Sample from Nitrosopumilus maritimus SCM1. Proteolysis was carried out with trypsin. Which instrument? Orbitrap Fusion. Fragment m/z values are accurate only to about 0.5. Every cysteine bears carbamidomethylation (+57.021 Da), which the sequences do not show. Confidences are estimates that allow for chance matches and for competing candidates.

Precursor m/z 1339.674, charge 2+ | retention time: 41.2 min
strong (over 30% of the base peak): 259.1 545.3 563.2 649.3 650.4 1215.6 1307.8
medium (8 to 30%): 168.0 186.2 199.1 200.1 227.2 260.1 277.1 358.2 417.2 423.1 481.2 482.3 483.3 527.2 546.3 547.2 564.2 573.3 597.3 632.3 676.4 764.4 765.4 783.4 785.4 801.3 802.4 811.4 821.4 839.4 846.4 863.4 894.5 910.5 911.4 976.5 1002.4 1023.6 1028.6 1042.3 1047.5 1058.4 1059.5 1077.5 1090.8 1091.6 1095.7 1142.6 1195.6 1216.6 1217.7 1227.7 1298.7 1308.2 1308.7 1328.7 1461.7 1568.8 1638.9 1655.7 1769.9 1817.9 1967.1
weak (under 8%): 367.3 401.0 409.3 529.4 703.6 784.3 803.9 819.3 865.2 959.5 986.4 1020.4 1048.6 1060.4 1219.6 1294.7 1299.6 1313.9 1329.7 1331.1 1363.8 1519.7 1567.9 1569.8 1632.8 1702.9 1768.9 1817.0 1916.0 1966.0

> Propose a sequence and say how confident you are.
LIGM[+15.9949]DQHVLSGMYGIAIVDPANGYK
Estimated probability: 99%

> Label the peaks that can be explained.
649.3 = y6; 650.4 = y6 isotope; 783.4 = a7; 910.5 = b8; 764.4 = y7; 1047.5 = y10; 1298.7 = b12; 811.4 = b7; 546.3 = b5; 1217.7 = y12; 1638.9 = y16-NH3; 765.4 = y7 isotope; 846.4 = y8-NH3; 199.1 = a2; 227.2 = b2; 1023.6 = b9; 1655.7 = y16; 1568.8 = y15; 911.4 = b8 isotope; 481.2 = y4; 976.5 = y9; 1461.7 = b13; 1142.6 = y11-H2O; 863.4 = y8; 632.3 = y6-NH3; 959.5 = y9-NH3; 367.3 = y3; 1048.6 = y10 isotope; 1363.8 = y13-NH3; 1768.9 = y17; 1702.9 = b16; 529.4 = b5-NH3; 1569.8 = y15 isotope; 1299.6 = b12 isotope

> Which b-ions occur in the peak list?
b2, b5, b7, b8, b9, b12, b13 and b16.

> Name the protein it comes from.
Copper-containing nitrite reductase (Nmar_1667, A9A1P8), residues 178 to 202.

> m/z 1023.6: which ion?
m/z 1023.6, ion b9, the first 9 residues (LIGMDQHVL), charge 1+.

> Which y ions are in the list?
y3, y4, y6, y7, y8, y9, y10, y12, y15, y16 and y17.